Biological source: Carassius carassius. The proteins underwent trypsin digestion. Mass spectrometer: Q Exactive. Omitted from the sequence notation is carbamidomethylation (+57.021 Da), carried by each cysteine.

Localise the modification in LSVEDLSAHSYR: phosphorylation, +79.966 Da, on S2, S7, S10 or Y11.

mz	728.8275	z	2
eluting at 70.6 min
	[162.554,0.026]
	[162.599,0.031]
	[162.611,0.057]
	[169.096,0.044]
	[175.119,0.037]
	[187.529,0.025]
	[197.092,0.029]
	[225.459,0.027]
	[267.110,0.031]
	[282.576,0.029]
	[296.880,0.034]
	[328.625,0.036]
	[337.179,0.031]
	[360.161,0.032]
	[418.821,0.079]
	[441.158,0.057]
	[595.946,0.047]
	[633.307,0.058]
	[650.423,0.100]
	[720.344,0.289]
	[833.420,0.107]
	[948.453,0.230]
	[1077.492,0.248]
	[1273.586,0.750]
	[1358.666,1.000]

S2 is the site: LS(+79.97)VEDLSAHSYR. Ion evidence (y6 at 720.344, y8 at 948.453 and y9 at 1077.492) fits S2, not S7. A fit to y6 at 720.344, y8 at 948.453 and y9 at 1077.492 is obtained with S2 and not with S10. What is seen for y6 at 720.344, y8 at 948.453 and y9 at 1077.492 fits S2 and does not fit Y11.

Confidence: 0.99
Fragment ions: {"175.119": "y1", "633.307": "y5", "720.344": "y6", "833.420": "y7", "948.453": "y8", "1077.492": "y9"}